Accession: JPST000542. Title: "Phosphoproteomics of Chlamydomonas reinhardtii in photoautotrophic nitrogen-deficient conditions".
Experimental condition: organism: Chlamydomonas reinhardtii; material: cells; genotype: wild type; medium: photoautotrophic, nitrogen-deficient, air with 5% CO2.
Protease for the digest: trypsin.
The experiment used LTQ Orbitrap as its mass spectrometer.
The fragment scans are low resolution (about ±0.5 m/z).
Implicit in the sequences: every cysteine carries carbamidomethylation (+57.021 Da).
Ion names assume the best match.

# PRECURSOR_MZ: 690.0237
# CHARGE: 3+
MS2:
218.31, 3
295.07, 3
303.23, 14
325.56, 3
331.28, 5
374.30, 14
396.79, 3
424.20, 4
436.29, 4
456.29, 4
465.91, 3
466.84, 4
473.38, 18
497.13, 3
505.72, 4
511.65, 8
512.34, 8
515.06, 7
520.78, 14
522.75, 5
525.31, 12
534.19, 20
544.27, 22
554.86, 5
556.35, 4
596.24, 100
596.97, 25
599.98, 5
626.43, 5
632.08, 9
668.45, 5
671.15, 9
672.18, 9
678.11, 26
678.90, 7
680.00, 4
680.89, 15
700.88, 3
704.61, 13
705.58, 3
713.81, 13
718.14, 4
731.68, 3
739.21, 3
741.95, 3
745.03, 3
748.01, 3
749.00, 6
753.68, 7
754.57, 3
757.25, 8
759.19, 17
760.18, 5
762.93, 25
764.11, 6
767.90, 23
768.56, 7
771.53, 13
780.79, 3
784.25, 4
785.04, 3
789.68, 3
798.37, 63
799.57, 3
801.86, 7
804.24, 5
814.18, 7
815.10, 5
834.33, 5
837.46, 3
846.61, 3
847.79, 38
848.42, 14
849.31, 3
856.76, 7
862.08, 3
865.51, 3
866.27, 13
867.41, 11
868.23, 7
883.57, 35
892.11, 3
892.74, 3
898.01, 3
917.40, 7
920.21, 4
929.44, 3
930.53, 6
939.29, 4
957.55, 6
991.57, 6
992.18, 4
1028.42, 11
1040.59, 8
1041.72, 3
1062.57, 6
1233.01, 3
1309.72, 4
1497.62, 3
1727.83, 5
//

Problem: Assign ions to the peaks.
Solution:
* 303.23 = y2
* 374.30 = y3
* 436.29 = b5-H3PO4
* 456.29 = y4-NH3
* 465.91 = b10-H3PO4++
* 473.38 = y4
* 520.78 = y11++
* 534.19 = b5
* 544.27 = y5
* 556.35 = y12++
* 678.11 = b14++
* 704.61 = b15-H2O++
* 713.81 = b16-H3PO4++ or b15++
* 759.19 = b7 or y16-H2O++
* 762.93 = b16++
* 767.90 = y16++
* 771.53 = y8
* 798.37 = b17++
* 847.79 = b18++
* 866.27 = y18++
* 883.57 = b19++
* 930.53 = b10-H3PO4
* 957.55 = b9
* 1028.42 = b10
* 1040.59 = y11
* 1041.72 = y11 iso1
* 1309.72 = y14

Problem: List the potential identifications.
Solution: VAS(+79.97)PVPQPTAPTAGAVAVAQR
Confidence: 0.99

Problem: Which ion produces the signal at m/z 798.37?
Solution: The annotation at m/z 798.37 is b17++, which stands for the first 17 residues (VASPVPQPTAPTAGAVA), charge 2+.